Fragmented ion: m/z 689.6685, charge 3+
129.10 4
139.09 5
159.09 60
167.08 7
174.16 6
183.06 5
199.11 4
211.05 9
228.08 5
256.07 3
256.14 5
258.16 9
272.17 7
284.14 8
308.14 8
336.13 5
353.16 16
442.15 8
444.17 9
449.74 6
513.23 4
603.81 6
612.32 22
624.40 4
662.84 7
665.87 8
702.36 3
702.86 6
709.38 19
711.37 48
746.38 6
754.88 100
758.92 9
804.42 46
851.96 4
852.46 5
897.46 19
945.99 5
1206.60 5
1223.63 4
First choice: no reliable match
Precursor neutral mass: 2065.984 Da

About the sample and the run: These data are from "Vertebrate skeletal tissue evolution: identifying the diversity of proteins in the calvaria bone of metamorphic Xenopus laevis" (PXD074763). Origin (species): Xenopus laevis. Sample conditions: material: calvaria bone (frontoparietal); time: stage NF60 (metamorphic tadpole). Digestion of the proteins employed trypsin. Mass spectrometer Q Exactive HF-X, fragmentation HCD.